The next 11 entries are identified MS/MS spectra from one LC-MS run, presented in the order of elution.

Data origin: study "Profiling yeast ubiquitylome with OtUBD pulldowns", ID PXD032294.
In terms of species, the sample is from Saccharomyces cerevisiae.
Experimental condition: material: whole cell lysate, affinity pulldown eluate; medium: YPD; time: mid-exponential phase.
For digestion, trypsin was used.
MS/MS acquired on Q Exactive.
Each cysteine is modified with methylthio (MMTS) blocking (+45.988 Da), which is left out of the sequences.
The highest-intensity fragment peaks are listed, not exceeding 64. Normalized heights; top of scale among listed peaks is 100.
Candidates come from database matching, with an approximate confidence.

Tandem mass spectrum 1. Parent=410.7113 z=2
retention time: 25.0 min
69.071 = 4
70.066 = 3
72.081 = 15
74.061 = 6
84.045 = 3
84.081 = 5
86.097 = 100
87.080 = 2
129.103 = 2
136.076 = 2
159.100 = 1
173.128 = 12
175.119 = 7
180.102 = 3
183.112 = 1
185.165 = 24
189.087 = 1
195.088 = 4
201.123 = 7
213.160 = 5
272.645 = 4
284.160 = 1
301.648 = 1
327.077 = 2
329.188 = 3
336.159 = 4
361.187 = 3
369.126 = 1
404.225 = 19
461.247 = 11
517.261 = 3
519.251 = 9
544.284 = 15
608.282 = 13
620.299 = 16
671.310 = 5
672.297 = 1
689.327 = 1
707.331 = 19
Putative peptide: ISTDGATR (99%)
Mass error: -0.7 ppm | Share of listed intensity explained: 59% | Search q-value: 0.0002 | Neutral mass: 819.408 Da
What each peak is: 86.097 is L/I immonium, 707.331 is y7, 404.225 is y4, 620.299 is y6, 173.128 is a2, 519.251 is y5, 201.123 is b2, 175.119 is y1, 74.061 is T immonium, 189.087 is internal ST, 284.160 is b3-H2O, 689.327 is y7-H2O, 301.648 is y6-H2O++, 183.112 is b2-H2O

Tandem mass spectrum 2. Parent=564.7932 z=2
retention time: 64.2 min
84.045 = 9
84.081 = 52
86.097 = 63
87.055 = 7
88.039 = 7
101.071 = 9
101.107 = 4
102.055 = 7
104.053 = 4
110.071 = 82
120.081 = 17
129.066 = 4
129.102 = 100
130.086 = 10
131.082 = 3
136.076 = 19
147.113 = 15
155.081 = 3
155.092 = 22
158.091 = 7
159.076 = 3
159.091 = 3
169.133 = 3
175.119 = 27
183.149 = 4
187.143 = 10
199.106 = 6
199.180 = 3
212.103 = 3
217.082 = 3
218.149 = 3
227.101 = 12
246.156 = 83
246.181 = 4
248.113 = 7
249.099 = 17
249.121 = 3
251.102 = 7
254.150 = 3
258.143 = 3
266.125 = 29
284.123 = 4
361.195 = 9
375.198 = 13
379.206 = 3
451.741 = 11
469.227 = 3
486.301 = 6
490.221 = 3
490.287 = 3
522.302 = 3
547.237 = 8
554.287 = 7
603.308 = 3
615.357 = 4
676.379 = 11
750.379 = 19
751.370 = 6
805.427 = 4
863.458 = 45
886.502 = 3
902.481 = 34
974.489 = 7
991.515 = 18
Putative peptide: HQIFLDEAR (99%)
Mass error: -0.5 ppm | Share of listed intensity explained: 54% | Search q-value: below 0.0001 | Neutral mass: 1127.572 Da
What each peak is: 246.156 is y2, 110.071 is H immonium, 86.097 is L/I immonium, 863.458 is y7, 266.125 is b2, 175.119 is y1, 750.379 is y6, 991.515 is y8, 120.081 is F immonium, 249.099 is b2-NH3, 375.198 is y3, 84.045 is E-H2O immonium, 361.195 is b3-H2O, 101.071 is Q immonium, 158.091 is y1-NH3, 248.113 is b2-H2O, 88.039 is D immonium, 974.489 is y8-NH3, 102.055 is E immonium, 603.308 is y5, 490.221 is y4, 379.206 is b3, 469.227 is b8-NH3++

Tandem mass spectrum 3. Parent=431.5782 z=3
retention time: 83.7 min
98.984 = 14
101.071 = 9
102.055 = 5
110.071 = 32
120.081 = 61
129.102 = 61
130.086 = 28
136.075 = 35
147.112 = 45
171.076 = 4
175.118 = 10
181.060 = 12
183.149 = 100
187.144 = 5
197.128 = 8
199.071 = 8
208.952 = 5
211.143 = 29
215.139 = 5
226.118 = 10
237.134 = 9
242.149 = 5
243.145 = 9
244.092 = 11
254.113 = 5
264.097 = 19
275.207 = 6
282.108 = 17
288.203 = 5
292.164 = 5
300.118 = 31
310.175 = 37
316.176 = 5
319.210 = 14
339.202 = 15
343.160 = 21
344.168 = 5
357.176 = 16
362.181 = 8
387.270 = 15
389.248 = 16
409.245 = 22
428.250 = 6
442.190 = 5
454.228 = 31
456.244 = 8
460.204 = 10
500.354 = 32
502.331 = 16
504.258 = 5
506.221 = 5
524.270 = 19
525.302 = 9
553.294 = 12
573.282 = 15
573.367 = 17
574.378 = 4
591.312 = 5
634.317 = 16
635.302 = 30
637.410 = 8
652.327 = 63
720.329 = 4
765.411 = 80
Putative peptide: VHPDLTQEIIK (90%)
Mass error: -0.6 ppm | Share of listed intensity explained: 18% | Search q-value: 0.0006 | Neutral mass: 1291.713 Da
What each peak is: 129.102 is y1-H2O, 147.112 is y1, 110.071 is H immonium, 130.086 is y1-NH3, 502.331 is y4, 101.071 is Q immonium, 237.134 is b2, 316.176 is b3-H2O, 102.055 is E immonium, 187.144 is y3++

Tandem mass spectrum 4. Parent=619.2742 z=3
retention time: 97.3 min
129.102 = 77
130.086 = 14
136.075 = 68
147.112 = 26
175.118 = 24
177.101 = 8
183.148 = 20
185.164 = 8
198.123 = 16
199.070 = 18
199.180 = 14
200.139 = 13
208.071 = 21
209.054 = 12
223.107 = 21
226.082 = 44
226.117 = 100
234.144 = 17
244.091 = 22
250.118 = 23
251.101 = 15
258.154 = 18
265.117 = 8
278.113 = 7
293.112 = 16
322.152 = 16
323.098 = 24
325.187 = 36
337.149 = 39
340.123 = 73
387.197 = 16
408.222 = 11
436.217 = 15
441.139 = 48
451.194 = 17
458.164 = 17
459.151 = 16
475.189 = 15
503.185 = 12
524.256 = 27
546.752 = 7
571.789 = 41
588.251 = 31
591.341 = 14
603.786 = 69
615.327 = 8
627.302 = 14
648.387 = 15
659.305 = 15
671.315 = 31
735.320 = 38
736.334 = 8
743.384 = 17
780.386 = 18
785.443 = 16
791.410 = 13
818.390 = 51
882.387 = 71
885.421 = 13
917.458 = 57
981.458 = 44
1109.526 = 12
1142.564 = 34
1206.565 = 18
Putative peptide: ENNYEPQVFFHEM[Oxidation]R (99%)
Mass error: +0.7 ppm | Share of listed intensity explained: 51% | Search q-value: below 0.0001 | Neutral mass: 1854.801 Da
What each peak is: 340.123 is b3-H2O, 882.387 is y6, 603.786 is y9++, 136.075 is Y immonium, 917.458 is y7-CH4SO, 818.390 is y6-CH4SO, 981.458 is y7, 226.082 is b2-H2O, 571.789 is y9-CH4SO++, 735.320 is y5, 325.187 is internal PQV, 1142.564 is y9-CH4SO, 588.251 is y4, 524.256 is y4-CH4SO, 175.118 is y1, 244.091 is b2, 1206.565 is y9, 258.154 is y2-CH4SO, 451.194 is y3, 387.197 is y3-CH4SO, 322.152 is y2, 659.305 is y10-H2O++, 503.185 is b4-H2O, 546.752 is y8-NH3++

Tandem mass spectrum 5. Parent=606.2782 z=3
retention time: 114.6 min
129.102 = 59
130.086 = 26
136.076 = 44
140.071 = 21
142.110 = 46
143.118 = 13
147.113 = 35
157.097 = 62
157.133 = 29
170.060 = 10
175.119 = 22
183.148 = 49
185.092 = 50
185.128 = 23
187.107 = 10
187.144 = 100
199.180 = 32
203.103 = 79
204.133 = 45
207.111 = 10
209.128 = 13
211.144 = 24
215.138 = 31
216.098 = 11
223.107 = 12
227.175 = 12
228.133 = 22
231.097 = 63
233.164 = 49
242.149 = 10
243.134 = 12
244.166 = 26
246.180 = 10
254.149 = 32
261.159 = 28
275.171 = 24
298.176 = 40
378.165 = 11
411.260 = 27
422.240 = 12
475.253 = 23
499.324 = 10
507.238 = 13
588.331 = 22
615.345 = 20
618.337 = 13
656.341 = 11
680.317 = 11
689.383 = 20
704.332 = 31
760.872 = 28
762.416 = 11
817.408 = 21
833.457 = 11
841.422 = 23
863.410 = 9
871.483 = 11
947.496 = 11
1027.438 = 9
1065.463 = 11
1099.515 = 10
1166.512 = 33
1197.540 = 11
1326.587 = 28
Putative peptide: TEFIECTNAFNEKPK (99%)
Mass error: -2.4 ppm | Share of listed intensity explained: 24% | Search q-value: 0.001 | Neutral mass: 1815.813 Da
What each peak is: 203.103 is a2, 231.097 is b2, 129.102 is y1-H2O, 147.113 is y1, 1326.587 is y11, 244.166 is y2, 130.086 is y1-NH3, 615.345 is y5, 378.165 is b3, 833.457 is y7, 762.416 is y6, 947.496 is y8, 1197.540 is y10, 242.149 is y4-H2O++

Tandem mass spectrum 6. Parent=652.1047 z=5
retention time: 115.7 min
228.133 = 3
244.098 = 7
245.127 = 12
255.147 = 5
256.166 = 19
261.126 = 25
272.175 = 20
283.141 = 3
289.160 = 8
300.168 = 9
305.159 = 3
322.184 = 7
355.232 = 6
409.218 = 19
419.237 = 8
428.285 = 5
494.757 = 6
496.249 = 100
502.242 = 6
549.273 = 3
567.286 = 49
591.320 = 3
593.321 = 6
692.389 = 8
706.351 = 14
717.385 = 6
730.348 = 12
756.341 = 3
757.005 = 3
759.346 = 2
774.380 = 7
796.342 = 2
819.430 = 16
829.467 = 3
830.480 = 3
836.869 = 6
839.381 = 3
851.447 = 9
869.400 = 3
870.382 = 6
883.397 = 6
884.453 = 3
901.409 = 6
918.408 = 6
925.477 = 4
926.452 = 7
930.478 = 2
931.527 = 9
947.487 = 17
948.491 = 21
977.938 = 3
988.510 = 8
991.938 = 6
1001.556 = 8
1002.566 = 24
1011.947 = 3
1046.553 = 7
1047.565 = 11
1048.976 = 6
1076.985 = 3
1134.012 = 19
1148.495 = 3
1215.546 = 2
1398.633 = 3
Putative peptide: IM[Oxidation]PFWAGAEHHDLHHHYFIGNYASSFR (90%)
Mass error: -0.5 ppm | Share of listed intensity explained: 38% | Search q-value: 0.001 | Neutral mass: 3255.487 Da
What each peak is: 496.249 is y4, 567.286 is y5, 261.126 is b2, 409.218 is y3, 730.348 is y6, 322.184 is y2, 883.397 is y8-H2O, 901.409 is y8, 502.242 is internal PFWA, 549.273 is y5-H2O, 305.159 is y2-NH3

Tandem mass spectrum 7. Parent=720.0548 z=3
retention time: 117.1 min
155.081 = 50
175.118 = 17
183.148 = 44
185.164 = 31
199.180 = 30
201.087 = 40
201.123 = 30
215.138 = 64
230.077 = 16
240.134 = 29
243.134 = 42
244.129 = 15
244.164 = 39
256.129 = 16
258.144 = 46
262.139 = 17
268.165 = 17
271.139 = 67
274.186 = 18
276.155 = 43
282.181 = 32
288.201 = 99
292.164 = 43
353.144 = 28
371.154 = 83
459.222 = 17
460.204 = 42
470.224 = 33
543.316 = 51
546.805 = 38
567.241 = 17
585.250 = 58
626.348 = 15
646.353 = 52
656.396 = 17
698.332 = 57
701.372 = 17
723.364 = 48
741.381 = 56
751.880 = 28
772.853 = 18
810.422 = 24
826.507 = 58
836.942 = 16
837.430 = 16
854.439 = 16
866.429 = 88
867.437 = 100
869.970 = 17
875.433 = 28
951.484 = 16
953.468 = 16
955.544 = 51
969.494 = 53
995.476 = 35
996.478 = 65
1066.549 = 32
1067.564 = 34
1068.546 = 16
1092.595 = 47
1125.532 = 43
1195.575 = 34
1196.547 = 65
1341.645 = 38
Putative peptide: GAYKEYIAGIHEGLLGPIEK (90%)
Mass error: -2.1 ppm | Share of listed intensity explained: 19% | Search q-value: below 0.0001 | Neutral mass: 2157.143 Da
What each peak is: 826.507 is y8, 543.316 is y5, 955.544 is y9, 1092.595 is y10, 258.144 is y2-H2O, 276.155 is y2, 546.805 is y10++, 1066.549 is b10, 751.880 is b14++, 869.970 is y16++, 656.396 is y6, 953.468 is b9, 836.942 is b16++

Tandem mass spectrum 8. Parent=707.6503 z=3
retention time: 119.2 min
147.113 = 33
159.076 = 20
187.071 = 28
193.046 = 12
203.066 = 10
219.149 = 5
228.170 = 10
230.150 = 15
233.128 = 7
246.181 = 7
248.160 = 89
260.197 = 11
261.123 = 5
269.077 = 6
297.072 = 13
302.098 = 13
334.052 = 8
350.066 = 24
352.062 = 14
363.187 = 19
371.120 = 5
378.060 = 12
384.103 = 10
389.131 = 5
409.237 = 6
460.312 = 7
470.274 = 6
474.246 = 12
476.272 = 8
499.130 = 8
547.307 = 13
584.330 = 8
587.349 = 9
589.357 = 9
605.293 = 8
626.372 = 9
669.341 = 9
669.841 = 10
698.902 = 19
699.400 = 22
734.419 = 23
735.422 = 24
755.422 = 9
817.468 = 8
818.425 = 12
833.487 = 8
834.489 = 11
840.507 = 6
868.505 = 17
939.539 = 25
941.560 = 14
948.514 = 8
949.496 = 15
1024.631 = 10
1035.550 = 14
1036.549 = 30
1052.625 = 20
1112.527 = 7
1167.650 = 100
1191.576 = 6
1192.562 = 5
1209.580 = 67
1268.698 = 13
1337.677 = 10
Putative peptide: ADDSCFVKPYMNDETVIK (99%)
Mass error: +1.2 ppm | Share of listed intensity explained: 30% | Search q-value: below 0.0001 | Neutral mass: 2119.929 Da
What each peak is: 1209.580 is y10, 147.113 is y1, 187.071 is b2, 159.076 is a2, 352.062 is internal DSC, 302.098 is b3, 818.425 is y7, 260.197 is y2, 1337.677 is y11, 384.103 is internal SCF, 669.841 is y11++ isotope, 669.341 is y11++, 589.357 is y5, 605.293 is y10++, 499.130 is internal DSCF, 334.052 is internal DSC-H2O, 1112.527 is y9, 460.312 is y4, 1191.576 is y10-H2O, 371.120 is b4-H2O, 1192.562 is y10-NH3, 389.131 is b4

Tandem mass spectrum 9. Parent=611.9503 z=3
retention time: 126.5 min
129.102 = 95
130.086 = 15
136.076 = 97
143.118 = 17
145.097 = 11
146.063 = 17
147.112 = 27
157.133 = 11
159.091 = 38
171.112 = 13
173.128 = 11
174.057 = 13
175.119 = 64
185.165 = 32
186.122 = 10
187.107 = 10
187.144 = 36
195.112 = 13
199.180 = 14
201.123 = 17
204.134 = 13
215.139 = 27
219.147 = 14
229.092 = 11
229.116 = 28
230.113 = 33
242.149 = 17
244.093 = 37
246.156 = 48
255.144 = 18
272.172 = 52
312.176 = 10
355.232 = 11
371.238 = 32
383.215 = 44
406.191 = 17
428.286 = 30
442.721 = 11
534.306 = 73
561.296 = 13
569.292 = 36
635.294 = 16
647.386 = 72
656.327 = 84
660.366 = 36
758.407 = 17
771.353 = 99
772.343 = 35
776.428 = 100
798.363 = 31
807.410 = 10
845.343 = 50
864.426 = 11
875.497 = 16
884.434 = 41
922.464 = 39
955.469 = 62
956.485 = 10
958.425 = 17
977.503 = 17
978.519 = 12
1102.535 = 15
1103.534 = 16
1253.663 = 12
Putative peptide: GGNM[Oxidation]DQLFALDSWAHR (99%)
Mass error: +1.4 ppm | Share of listed intensity explained: 27% | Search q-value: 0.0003 | Neutral mass: 1832.829 Da
What each peak is: 771.353 is y6, 656.327 is y5, 175.119 is y1, 955.469 is y8, 383.215 is y3, 884.434 is y7, 159.091 is W immonium, 569.292 is y4, 1103.534 is y9 isotope, 1102.535 is y9, 442.721 is y7++, 229.092 is b3, 312.176 is y2

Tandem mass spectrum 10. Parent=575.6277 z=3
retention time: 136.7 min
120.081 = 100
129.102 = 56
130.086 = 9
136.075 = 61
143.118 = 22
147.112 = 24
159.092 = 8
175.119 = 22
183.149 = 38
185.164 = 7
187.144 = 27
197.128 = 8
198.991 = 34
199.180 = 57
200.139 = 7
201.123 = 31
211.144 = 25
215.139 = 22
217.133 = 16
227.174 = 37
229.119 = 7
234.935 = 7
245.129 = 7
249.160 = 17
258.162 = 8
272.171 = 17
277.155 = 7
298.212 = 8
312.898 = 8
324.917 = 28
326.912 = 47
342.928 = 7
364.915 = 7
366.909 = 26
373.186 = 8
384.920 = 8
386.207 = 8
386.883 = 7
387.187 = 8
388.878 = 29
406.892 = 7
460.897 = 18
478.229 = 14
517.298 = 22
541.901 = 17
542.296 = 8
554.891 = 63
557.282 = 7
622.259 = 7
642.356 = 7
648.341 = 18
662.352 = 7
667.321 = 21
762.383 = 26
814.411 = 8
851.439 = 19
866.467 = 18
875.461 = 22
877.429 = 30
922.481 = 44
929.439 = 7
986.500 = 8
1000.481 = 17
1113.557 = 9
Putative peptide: IYNSPFQLNMLQEK (99%)
Mass error: +0.5 ppm | Share of listed intensity explained: 31% | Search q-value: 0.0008 | Neutral mass: 1723.861 Da
What each peak is: 120.081 is F immonium, 136.075 is Y immonium, 129.102 is y1-H2O, 762.383 is y6, 147.112 is y1, 875.461 is y7, 517.298 is y4, 648.341 is y5, 249.160 is a2, 478.229 is b4, 130.086 is y1-NH3, 387.187 is y3-NH3, 373.186 is b3-H2O, 986.500 is y8-NH3, 386.207 is y3-H2O, 277.155 is b2

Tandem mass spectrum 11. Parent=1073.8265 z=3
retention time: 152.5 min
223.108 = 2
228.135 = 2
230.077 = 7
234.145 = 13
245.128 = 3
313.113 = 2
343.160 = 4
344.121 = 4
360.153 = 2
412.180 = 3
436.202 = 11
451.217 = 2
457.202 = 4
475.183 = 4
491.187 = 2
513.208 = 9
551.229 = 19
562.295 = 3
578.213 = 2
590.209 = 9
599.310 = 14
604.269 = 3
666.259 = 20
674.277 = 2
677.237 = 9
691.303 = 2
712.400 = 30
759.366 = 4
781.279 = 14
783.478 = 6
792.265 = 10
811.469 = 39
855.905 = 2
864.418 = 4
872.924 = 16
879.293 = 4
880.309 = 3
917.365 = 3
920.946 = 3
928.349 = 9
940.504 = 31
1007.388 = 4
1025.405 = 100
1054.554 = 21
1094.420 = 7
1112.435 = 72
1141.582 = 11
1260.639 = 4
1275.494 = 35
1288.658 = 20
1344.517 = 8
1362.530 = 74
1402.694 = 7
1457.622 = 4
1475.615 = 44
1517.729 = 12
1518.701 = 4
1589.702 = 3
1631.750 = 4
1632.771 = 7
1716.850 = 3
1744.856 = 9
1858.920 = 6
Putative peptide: ALREEIVENSFNDNLLSYSPFDDDSDSK (99%)
Mass error: +1.5 ppm | Share of listed intensity explained: 91% | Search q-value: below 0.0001 | Neutral mass: 3218.458 Da
What each peak is: 1025.405 is y9, 1362.530 is y12, 1112.435 is y10, 1475.615 is y13, 811.469 is b7, 1275.494 is y11, 940.504 is b8, 712.400 is b6, 1054.554 is b9, 1288.658 is b11, 666.259 is y6, 551.229 is y5, 872.924 is b15++, 599.310 is b5, 781.279 is y7, 234.145 is y2, 1517.729 is b13, 436.202 is y4, 1141.582 is b10, 590.209 is internal PFDDD, 513.208 is y9++, 1744.856 is b15, 677.237 is internal PFDDDS, 928.349 is y8, 1344.517 is y12-H2O, 1094.420 is y10-H2O, 1402.694 is b12, 230.077 is internal ND, 1457.622 is y13-H2O, 864.418 is b15-NH3++, 1007.388 is y9-H2O, 1631.750 is b14, 475.183 is internal PFDD, 344.121 is internal NDN, 457.202 is internal NDNL, 343.160 is internal VEN, 759.366 is b13++, 1716.850 is a15, 245.128 is internal PF, 920.946 is b16-NH3++, 562.295 is b10-H2O++, 360.153 is internal PFD, 228.135 is internal NL, 491.187 is internal FNDN, 451.217 is internal LSYS